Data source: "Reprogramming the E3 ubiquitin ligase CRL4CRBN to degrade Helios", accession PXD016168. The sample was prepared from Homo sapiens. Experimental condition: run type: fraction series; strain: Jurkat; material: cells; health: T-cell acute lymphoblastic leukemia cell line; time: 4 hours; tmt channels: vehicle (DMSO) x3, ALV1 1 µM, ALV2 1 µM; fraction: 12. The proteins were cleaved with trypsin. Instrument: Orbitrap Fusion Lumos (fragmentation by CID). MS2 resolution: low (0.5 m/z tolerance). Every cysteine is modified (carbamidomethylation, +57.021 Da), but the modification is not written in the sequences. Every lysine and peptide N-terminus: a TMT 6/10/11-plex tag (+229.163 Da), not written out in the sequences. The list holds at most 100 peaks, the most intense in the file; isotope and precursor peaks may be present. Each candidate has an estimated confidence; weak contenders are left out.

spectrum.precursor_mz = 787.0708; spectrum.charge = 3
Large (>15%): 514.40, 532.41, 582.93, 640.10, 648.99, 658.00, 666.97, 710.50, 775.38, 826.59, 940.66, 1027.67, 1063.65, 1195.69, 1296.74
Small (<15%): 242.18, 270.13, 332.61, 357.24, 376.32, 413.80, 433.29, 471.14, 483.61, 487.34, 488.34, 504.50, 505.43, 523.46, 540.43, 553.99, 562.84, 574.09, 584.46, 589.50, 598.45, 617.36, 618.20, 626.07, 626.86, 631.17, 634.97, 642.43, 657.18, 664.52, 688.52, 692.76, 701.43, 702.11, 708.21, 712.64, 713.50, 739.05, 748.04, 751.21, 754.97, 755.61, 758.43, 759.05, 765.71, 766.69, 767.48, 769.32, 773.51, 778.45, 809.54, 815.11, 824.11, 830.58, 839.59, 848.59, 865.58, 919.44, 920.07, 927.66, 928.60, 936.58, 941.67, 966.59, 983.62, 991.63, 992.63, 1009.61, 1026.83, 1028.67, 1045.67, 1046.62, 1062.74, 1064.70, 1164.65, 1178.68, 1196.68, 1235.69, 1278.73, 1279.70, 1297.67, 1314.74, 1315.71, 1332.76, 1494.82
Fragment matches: 376.32 y1 +K | 504.50 y2 +Q | 664.52 y3 +C | 778.45 y4 +N | 865.58 y5 +S | 966.59 y6 +T | 1063.65 y7 +P | 532.41 y7^2 | 1164.65 y8 +T | 582.93 y8^2 | 1235.69 y9 +A | 1332.76 y10 +P | 666.97 y10^2 | 710.50 y11^2 +S | 767.48 y12^2 +N | 824.11 y13^2 +L | 936.58 y16^2 +PGA | 488.34 b2 +EE | 642.43 b4 +PG | 713.50 b5 +A | 826.59 b6 +L | 940.66 b7 +N | 1027.67 b8 +S | 514.40 b8^2 | 1195.69 b10 +PA | 598.45 b10^2 | 1296.74 b11 +T | 648.99 b11^2 | 748.04 b13^2 +PT | 928.60 b16^2 +SNC | 1045.67 y7-H2O | 1314.74 y10-H2O | 658.00 y10-H2O^2 | 701.43 y11-H2O^2 | 927.66 y16-H2O^2 | 1009.61 b8-H2O | 553.99 b9-H2O^2 | 589.50 b10-H2O^2 | 1278.73 b11-H2O | 640.10 b11-H2O^2 | 688.52 b12-H2O^2 | 739.05 b13-H2O^2 | 839.59 b15-H2O^2 | 983.62 b17-H2O^2 | 941.67 b7 iso1 | 1028.67 b8 iso1 | 1064.70 y7 iso1 | 1196.68 b10 iso1 | 1279.70 b11-H2O iso1 | 1297.67 b11 iso1 | 1315.71 y10-H2O iso1
ID: EEPGALNSPATPTSNCQK
Certainty: almost certain
Lower-ranked matches: none close
Modified residues: only the fixed ones
Calculated monoisotopic mass: 2358.1891 Da
Mass error: +0.6 ppm
Bonds covered: 15 of 17
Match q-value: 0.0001
Observed mass: 2358.191 Da
Stretches of unproven order: E1-E2, P3-G4